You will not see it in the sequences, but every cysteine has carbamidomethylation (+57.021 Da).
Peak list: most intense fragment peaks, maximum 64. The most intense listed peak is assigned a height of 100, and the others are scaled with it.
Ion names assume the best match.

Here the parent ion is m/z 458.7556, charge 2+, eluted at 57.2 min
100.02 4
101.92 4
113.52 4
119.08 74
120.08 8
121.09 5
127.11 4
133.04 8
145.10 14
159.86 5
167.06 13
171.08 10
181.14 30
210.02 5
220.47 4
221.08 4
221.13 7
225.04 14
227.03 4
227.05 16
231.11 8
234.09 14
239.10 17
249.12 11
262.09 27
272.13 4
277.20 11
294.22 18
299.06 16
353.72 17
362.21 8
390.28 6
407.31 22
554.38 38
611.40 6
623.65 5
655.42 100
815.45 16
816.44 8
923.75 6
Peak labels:
| m/z | ion |
|---|---|
| 120.08 | immonium F |
| 133.04 | immonium C(cam) |
| 181.14 | y1+ |
| 221.13 | int TF-CO |
| 231.11 | int TF-H2O |
| 234.09 | a2+ |
| 249.12 | int TF |
| 262.09 | b2+ |
| 277.20 | y2-NH3+ |
| 294.22 | y2+ |
| 362.21 | int TFI |
| 390.28 | y3-NH3+ |
| 407.31 | y3+ |
| 554.38 | y4+ |
| 655.42 | y5+ |
| 815.45 | y6+ |
Ranking:
1. TCTFILR(+6)	almost certain
Elemental formula: C34[13C]6H67N11O11S
Monoisotopic mass: 915.4944 Da
Explained intensity: 56%
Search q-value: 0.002
Protein match: T-complex protein 1 subunit eta (CCT7, Q99832)
Organism: Homo sapiens

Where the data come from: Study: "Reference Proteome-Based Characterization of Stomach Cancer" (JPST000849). The sample originates from Homo sapiens. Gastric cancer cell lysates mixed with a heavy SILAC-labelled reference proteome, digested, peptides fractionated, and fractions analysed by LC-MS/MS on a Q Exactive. Experimental condition: strain: SNU-5; material: cells; health: stomach cancer; fraction: fraction 7. Proteins were proteolysed with trypsin. Spectra were recorded on Q Exactive using HCD fragmentation.